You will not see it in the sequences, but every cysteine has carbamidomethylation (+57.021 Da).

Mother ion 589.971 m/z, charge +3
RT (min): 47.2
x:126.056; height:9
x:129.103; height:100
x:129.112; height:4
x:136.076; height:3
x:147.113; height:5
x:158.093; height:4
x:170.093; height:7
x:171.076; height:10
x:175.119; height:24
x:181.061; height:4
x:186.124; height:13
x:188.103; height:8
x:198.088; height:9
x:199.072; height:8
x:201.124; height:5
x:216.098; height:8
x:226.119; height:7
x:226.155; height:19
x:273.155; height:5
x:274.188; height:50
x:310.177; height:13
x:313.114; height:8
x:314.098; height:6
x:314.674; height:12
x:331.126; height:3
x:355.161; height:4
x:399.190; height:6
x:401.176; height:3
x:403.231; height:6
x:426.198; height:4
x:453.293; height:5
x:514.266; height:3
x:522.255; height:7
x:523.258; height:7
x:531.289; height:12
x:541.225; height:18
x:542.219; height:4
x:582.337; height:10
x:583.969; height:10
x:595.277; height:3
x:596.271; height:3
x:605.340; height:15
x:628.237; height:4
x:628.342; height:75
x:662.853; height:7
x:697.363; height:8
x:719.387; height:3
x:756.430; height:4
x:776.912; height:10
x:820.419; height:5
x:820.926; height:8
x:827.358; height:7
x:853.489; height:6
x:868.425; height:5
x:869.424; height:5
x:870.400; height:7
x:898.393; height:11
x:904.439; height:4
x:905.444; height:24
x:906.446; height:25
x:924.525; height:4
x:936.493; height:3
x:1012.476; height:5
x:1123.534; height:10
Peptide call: QSDLDERAPKPQEVR - confident
Mods: none; Monoisotopic mass: 1766.8911 Da; Bonds covered: 13 of 14; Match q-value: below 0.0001; Measured neutral mass: 1766.891 Da
Fragment ions: 129.112 imm R; 158.093 y1-NH3; 175.119 y1; 188.103 a2; 198.088 b2-H2O; 199.072 b2-NH3; 216.098 b2; 226.119 internal PQ; 226.155 internal PK; 274.188 y2; 313.114 b3-H2O; 314.098 b3-NH3; 314.674 y5++; 331.126 b3; 355.161 internal PQE; 401.176 internal DER; 403.231 y3; 426.198 b4-H2O; 453.293 internal RAPK; 514.266 y4-NH3; 531.289 y4; 541.225 b5-H2O; 583.969 prec-H2O+++; 605.340 y10++; 628.342 y5; 662.853 y11++; 719.387 y12++; 756.430 y6; 776.912 y13++; 820.419 y14++; 820.926 y14++ M+1; 827.358 b7-NH3; 853.489 y7; 898.393 b8-NH3; 924.525 y8; 1012.476 b9; 1123.534 b10-NH3

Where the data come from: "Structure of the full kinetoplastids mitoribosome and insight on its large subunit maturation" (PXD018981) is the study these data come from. Organisms in this study: Leishmania tarentolae and Trypanosoma cruzi cruzi. Proteolytic enzyme: trypsin. Data were collected with HCD fragmentation on Q Exactive.